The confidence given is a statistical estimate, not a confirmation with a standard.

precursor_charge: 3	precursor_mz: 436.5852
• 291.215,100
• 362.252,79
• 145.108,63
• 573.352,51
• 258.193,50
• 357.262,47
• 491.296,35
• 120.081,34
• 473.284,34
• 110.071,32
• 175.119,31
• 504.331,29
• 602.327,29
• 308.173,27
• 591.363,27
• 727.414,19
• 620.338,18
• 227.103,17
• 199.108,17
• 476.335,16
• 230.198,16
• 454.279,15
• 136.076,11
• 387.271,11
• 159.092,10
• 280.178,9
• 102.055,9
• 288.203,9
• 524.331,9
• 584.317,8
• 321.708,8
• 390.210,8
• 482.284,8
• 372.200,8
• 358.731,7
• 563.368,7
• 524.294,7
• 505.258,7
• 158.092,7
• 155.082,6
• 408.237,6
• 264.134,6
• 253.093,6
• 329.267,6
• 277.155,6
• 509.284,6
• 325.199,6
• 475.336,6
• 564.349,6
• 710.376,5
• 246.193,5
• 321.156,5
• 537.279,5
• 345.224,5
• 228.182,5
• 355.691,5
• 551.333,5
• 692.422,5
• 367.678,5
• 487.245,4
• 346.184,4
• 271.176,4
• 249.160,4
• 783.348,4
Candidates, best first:
1) [+144.1021]-IVFSPEEAK[+144.1021] [99%]
Modified residues: an iTRAQ 4-plex tag on the N-terminus and an iTRAQ 4-plex tag on K9
Theoretical neutral mass: 1306.7376 Da
Explained intensity: 65%
Bonds covered: 8 of 8
Source protein: Succinate--CoA ligase [ADP-forming] subunit beta, mitochondrial (Sucla2, Q9Z2I9)
Species: Mus musculus
Neutral mass: 1306.734 Da
Order not shown by the fragments: none
Ions assigned: {"y1": 291.215, "y2": 362.252, "cleaved tag": 145.108, "b4-18": 573.352, "b1": 258.193, "b2": 357.262, "y3": 491.296, "imm. F": 120.081, "y3-18": 473.284, "b3": 504.331, "y4-18": 602.327, "b4": 591.363, "y4": 620.338, "int PE": 227.103, "int PE-28": 199.108, "a3": 476.335, "a1": 230.198, "imm. E": 102.055, "a4": 563.368, "a2": 329.267, "y2-17": 345.224}

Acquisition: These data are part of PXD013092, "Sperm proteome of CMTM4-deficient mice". Source organism: Mus musculus. The sample: material: sperm; itraq mix: Cmtm4 knockout and wild type. Enzyme used for proteolysis: trypsin. The mass spectrometer used for acquisition was Q Exactive.